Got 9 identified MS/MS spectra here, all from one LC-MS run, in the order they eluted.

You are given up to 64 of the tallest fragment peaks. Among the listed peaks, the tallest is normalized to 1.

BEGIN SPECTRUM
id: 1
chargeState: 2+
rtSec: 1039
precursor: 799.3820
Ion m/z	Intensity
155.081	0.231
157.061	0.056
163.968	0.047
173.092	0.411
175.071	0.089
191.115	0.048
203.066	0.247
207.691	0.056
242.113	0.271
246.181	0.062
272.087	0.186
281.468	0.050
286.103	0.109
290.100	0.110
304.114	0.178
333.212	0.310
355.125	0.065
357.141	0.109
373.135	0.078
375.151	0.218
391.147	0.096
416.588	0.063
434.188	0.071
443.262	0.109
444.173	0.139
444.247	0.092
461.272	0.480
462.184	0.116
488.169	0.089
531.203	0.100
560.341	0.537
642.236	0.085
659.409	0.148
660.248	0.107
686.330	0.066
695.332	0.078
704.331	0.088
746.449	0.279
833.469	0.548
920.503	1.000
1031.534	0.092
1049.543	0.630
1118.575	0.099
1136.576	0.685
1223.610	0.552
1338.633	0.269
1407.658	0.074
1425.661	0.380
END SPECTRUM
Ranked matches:
1) ATSDSSESSSVVQSVK 99%
Modifications: none
Calculated monoisotopic mass: 1596.7479 Da
Bond coverage: 13 of 15
Annotation:
* 246.181 = y2 +VK
* 333.212 = y3 +S
* 461.272 = y4 +Q
* 560.341 = y5 +V
* 659.409 = y6 +V
* 746.449 = y7 +S
* 833.469 = y8 +S
* 920.503 = y9 +S
* 1049.543 = y10 +E
* 1136.576 = y11 +S
* 1223.610 = y12 +S
* 1338.633 = y13 +D
* 1425.661 = y14 +S
* 173.092 = b2 +AT
* 375.151 = b4 +SD
* 462.184 = b5 +S
* 443.262 = y4-H2O
* 444.247 = y4-NH3
* 1031.534 = y10-H2O
* 1118.575 = y11-H2O
* 1407.658 = y14-H2O
* 704.331 = y14-H2O²⁺
* 155.081 = b2-H2O
* 242.113 = b3-H2O
* 357.141 = b4-H2O
* 444.173 = b5-H2O
* 531.203 = b6-H2O
* 660.248 = b7-H2O
* 434.188 = a5
* 157.061 = internal SS-H2O
* 175.071 = internal SS
* 203.066 = internal SD
* 272.087 = internal SDS-H2O
* 286.103 = internal TSD-H2O
* 290.100 = internal SDS
* 304.114 = internal TSD
* 391.147 = internal TSDS

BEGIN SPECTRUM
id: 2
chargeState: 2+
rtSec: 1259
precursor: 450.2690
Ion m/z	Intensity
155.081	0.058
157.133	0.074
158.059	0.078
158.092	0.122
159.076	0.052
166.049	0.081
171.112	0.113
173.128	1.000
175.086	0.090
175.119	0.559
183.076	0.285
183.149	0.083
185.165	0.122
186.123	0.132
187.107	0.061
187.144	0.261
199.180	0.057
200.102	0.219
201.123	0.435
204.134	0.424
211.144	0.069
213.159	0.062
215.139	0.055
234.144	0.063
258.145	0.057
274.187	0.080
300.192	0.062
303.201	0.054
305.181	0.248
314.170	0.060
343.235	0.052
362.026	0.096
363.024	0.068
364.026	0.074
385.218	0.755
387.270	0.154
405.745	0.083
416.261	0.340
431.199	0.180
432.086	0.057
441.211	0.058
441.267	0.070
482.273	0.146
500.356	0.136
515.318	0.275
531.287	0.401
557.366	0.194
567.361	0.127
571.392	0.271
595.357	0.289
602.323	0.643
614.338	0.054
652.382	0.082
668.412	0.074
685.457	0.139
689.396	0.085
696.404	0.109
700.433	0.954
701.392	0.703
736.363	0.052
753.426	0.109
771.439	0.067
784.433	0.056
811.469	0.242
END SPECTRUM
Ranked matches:
1) RLDPLTGK 99%
Modifications: none
Calculated monoisotopic mass: 898.5236 Da
Bond coverage: 5 of 7
Annotation:
* 204.134 = y2 +GK
* 305.181 = y3 +T
* 515.318 = y5 +PL
* 385.218 = b3 +RLD
* 482.273 = b4 +P
* 595.357 = b5 +L
* 696.404 = b6 +T
* 753.426 = b7 +G
* 186.123 = y2-H2O
* 187.107 = y2-NH3
* 201.123 = y4-NH3²⁺
* 567.361 = a5
* 668.412 = a6
* 441.267 = p-H2O²⁺

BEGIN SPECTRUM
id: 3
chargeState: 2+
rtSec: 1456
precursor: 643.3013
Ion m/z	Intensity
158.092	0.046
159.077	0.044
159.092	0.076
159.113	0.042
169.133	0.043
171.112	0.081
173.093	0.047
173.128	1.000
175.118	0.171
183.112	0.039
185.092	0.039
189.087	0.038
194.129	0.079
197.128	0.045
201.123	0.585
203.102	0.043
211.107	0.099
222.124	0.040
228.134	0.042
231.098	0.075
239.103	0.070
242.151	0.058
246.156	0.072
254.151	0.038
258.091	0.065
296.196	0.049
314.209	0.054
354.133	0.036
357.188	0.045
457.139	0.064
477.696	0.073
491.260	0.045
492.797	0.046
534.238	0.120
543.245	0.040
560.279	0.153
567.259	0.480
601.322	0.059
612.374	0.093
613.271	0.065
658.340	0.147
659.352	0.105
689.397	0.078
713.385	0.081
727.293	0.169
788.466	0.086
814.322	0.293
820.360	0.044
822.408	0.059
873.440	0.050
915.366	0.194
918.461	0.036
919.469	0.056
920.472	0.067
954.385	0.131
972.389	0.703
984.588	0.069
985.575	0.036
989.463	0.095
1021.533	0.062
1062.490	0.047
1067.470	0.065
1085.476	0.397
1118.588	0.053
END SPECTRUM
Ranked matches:
1) SILGTSC[Carbamidomethyl]PC[Carbamidomethyl]YK 99%
Modifications: carbamidomethylation on C7 and carbamidomethylation on C9
Calculated monoisotopic mass: 1284.5842 Da
Bond coverage: 6 of 10
Annotation:
* 567.259 = y4
* 727.293 = y5 +C[Carbamidomethyl]
* 814.322 = y6 +S
* 915.366 = y7 +T
* 972.389 = y8 +G
* 1085.476 = y9 +L
* 543.245 = y9²⁺
* 201.123 = b2 +SI
* 314.209 = b3 +L
* 954.385 = y8-H2O
* 477.696 = y8-H2O²⁺
* 1067.470 = y9-H2O
* 534.238 = y9-H2O²⁺
* 183.112 = b2-H2O
* 296.196 = b3-H2O
* 173.128 = a2
* 159.077 = internal GT
* 171.112 = internal LG
* 189.087 = internal TS
* 258.091 = internal C[Carbamidomethyl]P

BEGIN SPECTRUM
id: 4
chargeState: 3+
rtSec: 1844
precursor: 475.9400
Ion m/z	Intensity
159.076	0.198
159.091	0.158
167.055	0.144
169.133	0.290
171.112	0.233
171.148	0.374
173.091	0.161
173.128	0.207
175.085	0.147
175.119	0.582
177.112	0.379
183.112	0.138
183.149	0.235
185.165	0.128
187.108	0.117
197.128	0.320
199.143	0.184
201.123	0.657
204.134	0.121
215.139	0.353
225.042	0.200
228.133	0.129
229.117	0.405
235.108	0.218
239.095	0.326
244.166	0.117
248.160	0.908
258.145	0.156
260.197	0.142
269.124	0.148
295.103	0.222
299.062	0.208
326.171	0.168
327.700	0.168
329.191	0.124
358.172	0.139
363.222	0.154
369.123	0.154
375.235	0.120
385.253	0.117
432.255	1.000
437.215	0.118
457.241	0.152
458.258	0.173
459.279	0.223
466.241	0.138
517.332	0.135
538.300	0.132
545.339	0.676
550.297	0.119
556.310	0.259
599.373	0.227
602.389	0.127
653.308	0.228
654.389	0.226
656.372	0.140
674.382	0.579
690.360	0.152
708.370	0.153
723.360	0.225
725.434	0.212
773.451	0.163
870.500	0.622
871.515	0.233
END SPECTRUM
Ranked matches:
1) VVGTQAPVELGSLR 99%
Modifications: none
Calculated monoisotopic mass: 1424.7987 Da
Bond coverage: 8 of 13
Annotation:
* 175.119 = y1 +R
* 375.235 = y3 +SL
* 432.255 = y4 +G
* 545.339 = y5 +L
* 674.382 = y6 +E
* 773.451 = y7 +V
* 870.500 = y8 +P
* 199.143 = b2 +VV
* 556.310 = b6
* 656.372 = y6-H2O
* 538.300 = b6-H2O
* 171.148 = a2
* 258.145 = internal VGT
* 326.171 = internal PVE
* 358.172 = internal GTQA

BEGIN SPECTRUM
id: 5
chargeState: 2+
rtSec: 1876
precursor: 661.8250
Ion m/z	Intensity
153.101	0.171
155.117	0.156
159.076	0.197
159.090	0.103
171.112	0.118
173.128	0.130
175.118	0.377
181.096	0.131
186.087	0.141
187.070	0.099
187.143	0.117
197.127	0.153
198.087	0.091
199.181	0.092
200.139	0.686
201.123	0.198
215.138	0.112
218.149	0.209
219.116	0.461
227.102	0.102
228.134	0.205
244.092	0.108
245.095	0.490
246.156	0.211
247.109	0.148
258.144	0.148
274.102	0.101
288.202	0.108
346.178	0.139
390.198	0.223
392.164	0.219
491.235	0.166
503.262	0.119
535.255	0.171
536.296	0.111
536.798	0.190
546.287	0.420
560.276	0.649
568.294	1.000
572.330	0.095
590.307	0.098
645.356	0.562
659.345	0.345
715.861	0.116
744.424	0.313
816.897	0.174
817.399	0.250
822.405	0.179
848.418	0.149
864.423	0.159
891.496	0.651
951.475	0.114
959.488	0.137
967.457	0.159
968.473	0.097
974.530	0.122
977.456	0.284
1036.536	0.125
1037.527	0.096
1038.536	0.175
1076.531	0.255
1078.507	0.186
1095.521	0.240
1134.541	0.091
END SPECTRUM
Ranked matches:
1) DAPM[Oxidation]FVVGVNEK picked at isotope +1 85%
Modifications: oxidation on M4
Calculated monoisotopic mass: 1320.6384 Da
Bond coverage: 7 of 11
Annotation:
* 390.198 = y3 +NEK
* 546.287 = y5 +GV
* 645.356 = y6 +V
* 744.424 = y7 +V
* 891.496 = y8 +F
* 1038.536 = y9 +M[Oxidation]
* 568.294 = y10²⁺ +P
* 187.070 = b2 +DA
* 258.144 = y2-H2O
* 974.530 = y9-CH4SO
* 536.296 = y10-CH4SO²⁺
* 159.076 = a2
* 392.164 = internal PM[Oxidation]F
* 491.235 = internal PM[Oxidation]FV
* 536.798 = y10-CH4SO²⁺+i

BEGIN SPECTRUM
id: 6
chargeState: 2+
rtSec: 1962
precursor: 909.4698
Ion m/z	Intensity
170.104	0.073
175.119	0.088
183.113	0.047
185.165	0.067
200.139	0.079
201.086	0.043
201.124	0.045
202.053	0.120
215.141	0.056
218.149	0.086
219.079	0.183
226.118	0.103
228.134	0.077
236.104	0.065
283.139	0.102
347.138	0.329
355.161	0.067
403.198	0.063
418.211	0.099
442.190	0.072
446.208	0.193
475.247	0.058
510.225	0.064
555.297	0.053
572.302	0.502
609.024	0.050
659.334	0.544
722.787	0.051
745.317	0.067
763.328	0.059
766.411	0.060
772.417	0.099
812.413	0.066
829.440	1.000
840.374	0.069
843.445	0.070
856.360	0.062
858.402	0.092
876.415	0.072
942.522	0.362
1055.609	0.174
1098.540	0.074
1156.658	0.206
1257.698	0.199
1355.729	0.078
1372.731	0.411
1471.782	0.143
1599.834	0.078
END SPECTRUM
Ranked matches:
1) AM[Oxidation]QVDTTLIGLSPQEAK 99%
Modifications: oxidation on M2
Calculated monoisotopic mass: 1816.9241 Da
Bond coverage: 13 of 16
Annotation:
* 218.149 = y2 +AK
* 475.247 = y4 +QE
* 572.302 = y5 +P
* 659.334 = y6 +S
* 772.417 = y7 +L
* 829.440 = y8 +G
* 942.522 = y9 +I
* 1055.609 = y10 +L
* 1156.658 = y11 +T
* 1257.698 = y12 +T
* 1372.731 = y13 +D
* 1471.782 = y14 +V
* 219.079 = b2 +AM[Oxidation]
* 347.138 = b3 +Q
* 446.208 = b4 +V
* 763.328 = b7 +DTT
* 876.415 = b8 +L
* 200.139 = y2-H2O
* 201.124 = y2-NH3
* 812.413 = y8-NH3
* 283.139 = b3-CH4SO
* 745.317 = b7-H2O
* 858.402 = b8-H2O
* 418.211 = a4
* 201.086 = internal EA
* 226.118 = internal PQ
* 228.134 = internal QV
* 355.161 = internal PQE
* 442.190 = internal SPQE

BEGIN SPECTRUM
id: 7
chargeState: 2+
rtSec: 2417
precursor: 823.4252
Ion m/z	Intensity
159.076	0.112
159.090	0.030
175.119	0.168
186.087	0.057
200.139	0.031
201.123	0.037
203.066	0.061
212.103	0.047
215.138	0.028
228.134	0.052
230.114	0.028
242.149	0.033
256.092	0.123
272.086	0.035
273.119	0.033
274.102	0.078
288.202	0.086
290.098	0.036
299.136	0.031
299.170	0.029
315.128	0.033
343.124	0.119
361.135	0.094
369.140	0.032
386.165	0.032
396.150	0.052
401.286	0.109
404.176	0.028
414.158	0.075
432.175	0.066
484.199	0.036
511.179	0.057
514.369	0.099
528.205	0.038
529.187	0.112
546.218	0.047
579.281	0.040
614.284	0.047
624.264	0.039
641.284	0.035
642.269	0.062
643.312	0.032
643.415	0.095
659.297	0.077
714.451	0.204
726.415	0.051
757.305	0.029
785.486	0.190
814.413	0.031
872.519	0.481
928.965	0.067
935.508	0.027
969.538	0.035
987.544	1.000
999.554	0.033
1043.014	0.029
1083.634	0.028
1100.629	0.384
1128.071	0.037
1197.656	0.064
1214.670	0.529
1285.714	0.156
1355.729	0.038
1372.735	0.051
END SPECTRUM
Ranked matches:
1) ASDSANLDSAAELLIR 99%
Modifications: none
Calculated monoisotopic mass: 1644.8319 Da
Bond coverage: 14 of 15
Annotation:
* 175.119 = y1 +R
* 288.202 = y2 +I
* 401.286 = y3 +L
* 514.369 = y4 +L
* 643.415 = y5 +E
* 714.451 = y6 +A
* 785.486 = y7 +A
* 872.519 = y8 +S
* 987.544 = y9 +D
* 1100.629 = y10 +L
* 1214.670 = y11 +N
* 1285.714 = y12 +A
* 1372.735 = y13 +S
* 159.076 = b2 +AS
* 274.102 = b3 +D
* 361.135 = b4 +S
* 432.175 = b5 +A
* 546.218 = b6 +N
* 659.297 = b7 +L
* 969.538 = y9-H2O
* 1197.656 = y11-NH3
* 256.092 = b3-H2O
* 343.124 = b4-H2O
* 414.158 = b5-H2O
* 528.205 = b6-H2O
* 529.187 = b6-NH3
* 641.284 = b7-H2O
* 642.269 = b7-NH3
* 757.305 = b8-NH3
* 404.176 = a5
* 814.413 = p-H2O²⁺
* 186.087 = internal AN
* 200.139 = internal NL-CO
* 203.066 = internal SD
* 212.103 = internal SAA-H2O
* 228.134 = internal NL
* 230.114 = internal SAA
* 272.086 = internal SDS-H2O
* 273.119 = internal SAN
* 290.098 = internal SDS
* 299.170 = internal ANL

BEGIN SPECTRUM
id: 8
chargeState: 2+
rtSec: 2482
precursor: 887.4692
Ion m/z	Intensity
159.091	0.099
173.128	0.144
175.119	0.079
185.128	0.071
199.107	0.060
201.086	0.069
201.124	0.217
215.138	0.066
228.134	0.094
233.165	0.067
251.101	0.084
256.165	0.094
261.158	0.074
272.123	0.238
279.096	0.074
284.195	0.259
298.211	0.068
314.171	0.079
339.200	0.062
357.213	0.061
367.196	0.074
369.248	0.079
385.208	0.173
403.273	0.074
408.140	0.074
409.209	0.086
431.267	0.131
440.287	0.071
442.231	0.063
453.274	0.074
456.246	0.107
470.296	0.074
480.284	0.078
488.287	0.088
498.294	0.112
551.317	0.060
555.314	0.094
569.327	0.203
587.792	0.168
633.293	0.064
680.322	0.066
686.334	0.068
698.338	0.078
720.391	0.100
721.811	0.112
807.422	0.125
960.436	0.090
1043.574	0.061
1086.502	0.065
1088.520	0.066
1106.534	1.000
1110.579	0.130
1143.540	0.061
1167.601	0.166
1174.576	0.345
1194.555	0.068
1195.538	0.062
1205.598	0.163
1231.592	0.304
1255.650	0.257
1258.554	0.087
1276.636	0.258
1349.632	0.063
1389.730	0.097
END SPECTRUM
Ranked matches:
1) EAALLAVPSDSPTIFDK 99%
Modifications: none
Calculated monoisotopic mass: 1772.9196 Da
Bond coverage: 9 of 16
Annotation:
* 409.209 = y3 +FDK
* 720.391 = y6 +PTI
* 807.422 = y7 +S
* 1106.534 = y10 +PSD
* 1205.598 = y11 +V
* 1276.636 = y12 +A
* 1389.730 = y13 +L
* 201.086 = b2 +EA
* 272.123 = b3 +A
* 385.208 = b4 +L
* 498.294 = b5 +L
* 569.327 = b6 +A
* 1088.520 = y10-H2O
* 367.196 = b4-H2O
* 480.284 = b5-H2O
* 551.317 = b6-H2O
* 357.213 = a4
* 470.296 = a5
* 256.165 = internal AAL
* 284.195 = internal LAV
* 298.211 = internal ALL
* 369.248 = internal AALL

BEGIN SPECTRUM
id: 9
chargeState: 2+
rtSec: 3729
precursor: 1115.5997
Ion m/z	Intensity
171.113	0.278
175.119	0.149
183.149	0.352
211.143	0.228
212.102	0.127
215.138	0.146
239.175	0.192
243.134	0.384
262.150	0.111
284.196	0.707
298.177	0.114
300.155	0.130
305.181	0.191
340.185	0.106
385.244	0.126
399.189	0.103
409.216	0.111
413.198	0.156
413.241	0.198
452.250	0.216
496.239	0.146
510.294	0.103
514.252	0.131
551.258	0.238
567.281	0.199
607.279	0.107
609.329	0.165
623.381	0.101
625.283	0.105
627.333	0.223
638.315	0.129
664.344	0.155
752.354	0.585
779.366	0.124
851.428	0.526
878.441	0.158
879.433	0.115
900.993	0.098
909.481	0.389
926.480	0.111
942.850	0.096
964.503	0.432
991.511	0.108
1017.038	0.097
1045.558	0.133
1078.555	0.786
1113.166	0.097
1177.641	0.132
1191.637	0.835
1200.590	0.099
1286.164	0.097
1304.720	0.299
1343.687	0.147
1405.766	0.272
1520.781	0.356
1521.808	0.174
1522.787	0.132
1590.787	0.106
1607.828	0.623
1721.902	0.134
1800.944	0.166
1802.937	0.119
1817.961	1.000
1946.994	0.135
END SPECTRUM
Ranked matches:
1) GIIEPISDTIINLVNADFSAK 99%
Modifications: none
Calculated monoisotopic mass: 2229.1893 Da
Bond coverage: 17 of 20
Annotation:
* 305.181 = y3 +SAK
* 452.250 = y4 +F
* 567.281 = y5 +D
* 638.315 = y6 +A
* 752.354 = y7 +N
* 851.428 = y8 +V
* 964.503 = y9 +L
* 1078.555 = y10 +N
* 1191.637 = y11 +I
* 1304.720 = y12 +I
* 1405.766 = y13 +T
* 1520.781 = y14 +D
* 1607.828 = y15 +S
* 1817.961 = y17 +PI
* 909.481 = y17²⁺
* 1946.994 = y18 +E
* 171.113 = b2 +GI
* 284.196 = b3 +I
* 413.241 = b4 +E
* 510.294 = b5 +P
* 623.381 = b6 +I
* 926.480 = b9 +SDT
* 1590.787 = y15-NH3
* 1800.944 = y17-NH3
* 385.244 = a4
* 183.149 = internal PI-CO
* 211.143 = internal PI
* 215.138 = internal TI
* 243.134 = internal IE
* 298.177 = internal PIS
* 340.185 = internal IEP
* 514.252 = internal PISDT
* 627.333 = internal PISDTI

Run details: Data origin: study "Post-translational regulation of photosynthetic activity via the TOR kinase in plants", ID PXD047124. In terms of species, the sample is from Nicotiana benthamiana. Experimental condition: material: leaf; treatment: biotin labelling; time: 30 min; extract: streptavidin enrichment of biotinylated proteins. Digestion was done with trypsin. Instrument and fragmentation method: Q Exactive, HCD.